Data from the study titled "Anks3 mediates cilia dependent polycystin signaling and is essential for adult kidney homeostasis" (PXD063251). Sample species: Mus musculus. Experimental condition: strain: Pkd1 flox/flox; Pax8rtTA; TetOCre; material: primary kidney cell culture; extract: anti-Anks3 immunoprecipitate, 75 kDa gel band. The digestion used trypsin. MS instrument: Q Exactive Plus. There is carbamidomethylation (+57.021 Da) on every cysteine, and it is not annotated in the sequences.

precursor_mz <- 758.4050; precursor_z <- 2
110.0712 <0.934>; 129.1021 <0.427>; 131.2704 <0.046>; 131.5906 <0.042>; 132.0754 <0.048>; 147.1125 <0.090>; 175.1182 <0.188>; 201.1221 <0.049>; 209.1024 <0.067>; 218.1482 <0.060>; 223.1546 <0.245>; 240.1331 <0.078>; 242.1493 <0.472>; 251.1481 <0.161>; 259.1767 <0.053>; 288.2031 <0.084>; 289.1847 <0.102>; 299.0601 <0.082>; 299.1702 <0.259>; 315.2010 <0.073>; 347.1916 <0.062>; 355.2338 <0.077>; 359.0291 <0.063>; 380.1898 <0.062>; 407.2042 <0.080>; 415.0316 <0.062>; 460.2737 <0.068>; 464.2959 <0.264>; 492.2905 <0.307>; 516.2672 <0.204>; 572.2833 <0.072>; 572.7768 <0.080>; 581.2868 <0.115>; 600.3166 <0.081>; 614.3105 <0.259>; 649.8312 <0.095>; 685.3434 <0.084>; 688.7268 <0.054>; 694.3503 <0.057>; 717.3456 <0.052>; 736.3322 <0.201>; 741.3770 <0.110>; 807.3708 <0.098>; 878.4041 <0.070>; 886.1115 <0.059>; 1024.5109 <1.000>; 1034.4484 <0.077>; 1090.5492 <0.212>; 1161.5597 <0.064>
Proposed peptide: LQLHPQQSSAHAAK
Posterior probability: 99%
Alternatives: n/a
Mods: none
Calculated mass: 1514.7954 Da
Precursor error: +0.0 ppm
Bond coverage: 7 of 13
Species: Mus musculus
Ion assignments: 1024.5109 y10, 110.0712 H immonium, 242.1493 b2, 129.1021 y1-18, 492.2905 b4, 464.2959 a4, 614.3105 b11^2+, 223.1546 internal-LH-28, 1090.5492 b10, 251.1481 internal-LH, 581.2868 y11^2+, 289.1847 y3, 649.8312 b12^2+, 147.1125 y1, 685.3434 b13^2+, 572.7768 y11-17^2+, 355.2338 b3, 572.2833 y11-18^2+, 209.1024 internal-AH, 1161.5597 y11, 218.1482 y2, 201.1221 y2-17